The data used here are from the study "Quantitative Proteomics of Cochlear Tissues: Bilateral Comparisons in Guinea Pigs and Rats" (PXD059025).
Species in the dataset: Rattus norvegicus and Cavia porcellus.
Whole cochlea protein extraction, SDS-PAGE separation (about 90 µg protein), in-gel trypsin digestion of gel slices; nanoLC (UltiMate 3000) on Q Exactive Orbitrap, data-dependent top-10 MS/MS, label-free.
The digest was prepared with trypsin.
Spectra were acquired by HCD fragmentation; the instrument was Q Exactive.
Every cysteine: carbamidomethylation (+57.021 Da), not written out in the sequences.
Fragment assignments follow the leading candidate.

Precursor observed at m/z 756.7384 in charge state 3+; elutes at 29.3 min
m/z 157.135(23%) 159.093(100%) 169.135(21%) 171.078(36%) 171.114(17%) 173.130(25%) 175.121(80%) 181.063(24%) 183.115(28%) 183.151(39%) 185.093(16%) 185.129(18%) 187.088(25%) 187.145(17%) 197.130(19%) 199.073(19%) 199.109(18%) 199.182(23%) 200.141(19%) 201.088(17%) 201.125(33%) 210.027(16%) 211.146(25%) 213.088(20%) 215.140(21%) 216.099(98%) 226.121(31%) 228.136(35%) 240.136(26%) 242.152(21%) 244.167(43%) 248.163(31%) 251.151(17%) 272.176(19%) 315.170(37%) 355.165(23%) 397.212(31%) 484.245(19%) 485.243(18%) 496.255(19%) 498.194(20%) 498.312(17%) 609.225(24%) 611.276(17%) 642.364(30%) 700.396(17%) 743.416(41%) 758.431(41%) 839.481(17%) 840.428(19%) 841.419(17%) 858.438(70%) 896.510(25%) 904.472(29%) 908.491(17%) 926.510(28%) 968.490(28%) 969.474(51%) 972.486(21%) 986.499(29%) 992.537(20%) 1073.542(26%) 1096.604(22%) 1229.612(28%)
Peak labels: 248.163 (y2 +TK), 498.312 (y4 +HI), 642.364 (y6 +GS), 743.416 (y7 +T), 858.438 (y8 +D), 986.499 (y9 +Q), 1229.612 (y11 +GW), 216.099 (b2 +SQ), 315.170 (b3 +V), 839.481 (b8), 926.510 (b9 +S), 1096.604 (b11 +LG), 840.428 (y8-H2O), 841.419 (y8-NH3), 968.490 (y9-H2O), 969.474 (y9-NH3), 485.243 (y9-NH3++), 904.472 (y17-H2O++), 199.073 (b2-NH3), 908.491 (b9-H2O), 397.212 (internal PIAD), 484.245 (internal PIADS), 159.093 (Imm-W)
Candidates:
1) SQVKPIADSLGWQDTGSHITK: 0.99
Modifications: none | Formula: C99H158N28O33 | Calculated monoisotopic mass: 2267.1546 Da | Mass error: +17.1 ppm | Share of listed intensity explained: 44% | Species: Rattus norvegicus | Observed mass: 2267.193 Da